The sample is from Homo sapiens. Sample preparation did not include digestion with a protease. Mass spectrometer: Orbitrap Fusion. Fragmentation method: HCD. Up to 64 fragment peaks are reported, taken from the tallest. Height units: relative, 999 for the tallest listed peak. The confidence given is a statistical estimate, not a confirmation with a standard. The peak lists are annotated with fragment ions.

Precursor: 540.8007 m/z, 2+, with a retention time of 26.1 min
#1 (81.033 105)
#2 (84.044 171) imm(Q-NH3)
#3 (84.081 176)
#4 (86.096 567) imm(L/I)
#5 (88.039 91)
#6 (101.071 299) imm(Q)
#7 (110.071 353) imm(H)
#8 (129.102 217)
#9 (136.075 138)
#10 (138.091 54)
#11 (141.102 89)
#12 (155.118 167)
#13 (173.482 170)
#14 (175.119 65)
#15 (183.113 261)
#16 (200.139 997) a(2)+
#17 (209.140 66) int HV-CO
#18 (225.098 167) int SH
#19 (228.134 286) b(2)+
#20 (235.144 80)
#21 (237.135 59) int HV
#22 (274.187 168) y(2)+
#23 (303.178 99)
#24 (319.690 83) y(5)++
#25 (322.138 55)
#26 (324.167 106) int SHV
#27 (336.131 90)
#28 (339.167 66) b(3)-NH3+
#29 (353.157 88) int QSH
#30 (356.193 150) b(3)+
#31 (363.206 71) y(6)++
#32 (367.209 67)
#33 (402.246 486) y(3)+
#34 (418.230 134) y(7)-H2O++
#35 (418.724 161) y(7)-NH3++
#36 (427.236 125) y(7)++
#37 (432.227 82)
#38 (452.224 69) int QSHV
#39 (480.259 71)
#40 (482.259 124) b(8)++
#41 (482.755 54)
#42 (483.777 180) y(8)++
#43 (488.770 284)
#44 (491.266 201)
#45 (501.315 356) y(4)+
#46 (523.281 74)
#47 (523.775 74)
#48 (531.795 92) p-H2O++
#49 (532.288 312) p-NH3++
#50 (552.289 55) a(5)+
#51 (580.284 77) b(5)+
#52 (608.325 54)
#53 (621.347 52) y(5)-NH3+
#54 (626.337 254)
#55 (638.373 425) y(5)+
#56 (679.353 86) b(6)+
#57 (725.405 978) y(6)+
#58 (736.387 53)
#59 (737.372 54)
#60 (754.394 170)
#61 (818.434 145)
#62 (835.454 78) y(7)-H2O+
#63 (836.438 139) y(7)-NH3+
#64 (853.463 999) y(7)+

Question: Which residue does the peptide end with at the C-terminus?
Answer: Valine, written V.

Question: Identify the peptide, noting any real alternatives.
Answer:
- NLQSHVQRV	confident, 99%